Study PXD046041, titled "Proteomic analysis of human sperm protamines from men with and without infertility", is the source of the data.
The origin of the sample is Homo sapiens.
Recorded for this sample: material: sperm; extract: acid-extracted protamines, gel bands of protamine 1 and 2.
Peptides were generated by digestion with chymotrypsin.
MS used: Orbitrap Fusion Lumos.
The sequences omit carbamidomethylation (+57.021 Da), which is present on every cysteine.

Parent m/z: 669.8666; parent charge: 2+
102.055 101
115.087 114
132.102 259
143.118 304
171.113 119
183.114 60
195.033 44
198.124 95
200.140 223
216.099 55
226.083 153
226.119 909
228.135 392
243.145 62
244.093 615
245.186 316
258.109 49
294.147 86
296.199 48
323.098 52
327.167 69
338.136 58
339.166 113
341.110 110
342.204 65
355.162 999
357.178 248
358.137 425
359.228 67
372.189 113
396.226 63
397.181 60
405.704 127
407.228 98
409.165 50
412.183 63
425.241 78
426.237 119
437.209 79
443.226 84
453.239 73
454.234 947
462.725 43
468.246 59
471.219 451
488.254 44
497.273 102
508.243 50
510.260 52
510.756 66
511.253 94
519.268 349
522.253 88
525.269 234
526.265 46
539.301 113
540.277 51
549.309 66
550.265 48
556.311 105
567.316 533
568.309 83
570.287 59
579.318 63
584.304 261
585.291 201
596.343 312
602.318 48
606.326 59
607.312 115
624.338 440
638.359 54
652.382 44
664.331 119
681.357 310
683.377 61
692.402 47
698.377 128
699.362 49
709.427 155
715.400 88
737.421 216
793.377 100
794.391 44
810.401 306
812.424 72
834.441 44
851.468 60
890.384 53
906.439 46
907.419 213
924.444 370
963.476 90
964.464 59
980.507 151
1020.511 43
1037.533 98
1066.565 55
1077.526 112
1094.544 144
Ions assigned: y1 +L at 132.10 | y2 +L at 245.19 | y3 +N at 359.23 | y5 +NE at 602.32 | y6 +L at 715.40 | b2 +GL at 171.11 | b4 +PQ at 396.23 | b5 +E at 525.27 | b6 +V at 624.34 | b7 +L at 737.42 | b8 +N at 851.47 | b9 +E at 980.51 | b10 +N at 1094.54 | y3-NH3 at 342.20 | y5-H2O at 584.30 | y5-NH3 at 585.29 | y6-NH3 at 698.38 | b5-NH3 at 508.24 | b6-H2O at 606.33 | b6-NH3 at 607.31 | b8-NH3 at 834.44 | b9-NH3 at 963.48 | b10-NH3 at 1077.53 | a2 at 143.12 | a5 at 497.27 | a6 at 596.34 | a7 at 709.43 | QEV-H2O internal at 339.17 | PQE internal at 355.16 | QEV internal at 357.18 | NEN internal at 358.14 | PQEV internal at 454.23 | LPQE internal at 468.25 | LNEN internal at 471.22 | PQEVL internal at 567.32 | PQEVLN internal at 681.36 | imm E at 102.06
Leading candidate: GLPQEVLNENLL
Assignment confidence: 99%
Other possibilities: n/a
PTMs: none | Matched intensity: 53% | Cleavages seen: 9 of 11 | Protein: Alpha-S1-casein (CSN1S1, P02662) | Position in protein: 25-36 | Observed mass: 1337.719 Da | Order not fixed by the main ion series: G1-L2, P3-Q4